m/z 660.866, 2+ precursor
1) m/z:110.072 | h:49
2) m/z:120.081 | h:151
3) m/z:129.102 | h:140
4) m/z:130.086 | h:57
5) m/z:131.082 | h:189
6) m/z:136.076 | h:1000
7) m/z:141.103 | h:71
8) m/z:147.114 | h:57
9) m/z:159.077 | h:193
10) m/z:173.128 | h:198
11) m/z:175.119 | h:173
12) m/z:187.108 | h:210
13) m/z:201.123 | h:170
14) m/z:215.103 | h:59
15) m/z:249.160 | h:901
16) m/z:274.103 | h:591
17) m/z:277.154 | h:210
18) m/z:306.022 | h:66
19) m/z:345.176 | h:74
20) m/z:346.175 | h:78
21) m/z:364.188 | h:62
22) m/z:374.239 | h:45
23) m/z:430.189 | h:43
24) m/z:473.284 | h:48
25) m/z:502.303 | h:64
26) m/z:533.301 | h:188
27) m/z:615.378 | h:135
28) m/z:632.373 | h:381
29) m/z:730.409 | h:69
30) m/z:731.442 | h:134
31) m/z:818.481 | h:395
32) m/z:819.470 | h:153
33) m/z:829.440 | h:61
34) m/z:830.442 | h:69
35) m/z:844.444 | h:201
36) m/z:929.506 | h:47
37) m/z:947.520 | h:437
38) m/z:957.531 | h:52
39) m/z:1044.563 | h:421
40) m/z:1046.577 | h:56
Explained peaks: 147.11: y1 +K | 374.24: y3 +QV | 502.30: y4 +Q | 615.38: y5 +L | 730.41: y6 +D | 844.44: y7 +N | 957.53: y8 +L | 1044.56: y9 +S | 277.15: b2 +YI | 364.19: b3 +S | 129.10: y1-18 | 130.09: y1-17 | 346.18: b3-18 | 249.16: a2 | 173.13: IS-28 internal | 201.12: IS internal | 430.19: SLND internal | 136.08: immonium Y
ID: YISLNDLQQVK
Estimated confidence: 90%
Other candidates: none found
Formula: C59H97N15O19
Calculated mass: 1319.7085 Da
Matched intensity: 51%
Bonds covered: 8 of 10
Likely also present: SADVESVVSGTLR, 2+, precursor 660.34. Ions: 159.08: b2 | 175.12: y1 | 274.10: b3 | 533.30: y5 | 632.37: y6 | 731.44: y7 | 947.52: y9 | 1046.58: y10

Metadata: The analysed material came from Homo sapiens. Conditions of this sample: run type: fraction series; material: kidney cortex biopsy, pooled; fraction: gel slice 12. Proteolytic enzyme: trypsin. The instrument in this experiment was Q Exactive HF.